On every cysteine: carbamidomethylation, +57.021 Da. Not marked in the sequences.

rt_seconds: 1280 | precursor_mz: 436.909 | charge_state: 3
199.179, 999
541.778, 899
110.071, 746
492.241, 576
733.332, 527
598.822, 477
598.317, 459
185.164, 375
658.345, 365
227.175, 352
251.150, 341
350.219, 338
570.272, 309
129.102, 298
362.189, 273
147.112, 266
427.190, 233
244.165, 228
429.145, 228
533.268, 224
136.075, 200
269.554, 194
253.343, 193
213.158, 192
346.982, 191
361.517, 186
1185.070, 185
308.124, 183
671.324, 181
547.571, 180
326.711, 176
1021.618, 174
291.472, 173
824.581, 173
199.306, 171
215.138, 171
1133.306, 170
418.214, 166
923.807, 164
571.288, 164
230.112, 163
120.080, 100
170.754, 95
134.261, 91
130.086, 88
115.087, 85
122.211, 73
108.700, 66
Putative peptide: LIVLHYNHSGR (confident)
PTMs: none
Molecular formula: C59H93N19O15
Calculated mass: 1307.7099 Da
Explained intensity: 56%
Bond coverage: 5 of 10
Residues the ladder does not order: L4-H5, N7-R11
Marked peaks:
a2	199.179
y9++	541.778
imm H	110.071
y8++	492.241
y6	733.332
y10++ isotope	598.822
y10++	598.317
int(IV-CO)	185.164
b2	227.175
int(LH)	251.150
int(VLH)	350.219
y5	570.272
y7-NH3++	427.190
imm Y	136.075
int(IV)	213.158
y9+++	361.517

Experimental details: Experimental condition: run type: standard. The technique used to fragment the peptides was HCD. These are synthetic peptides, not a digest.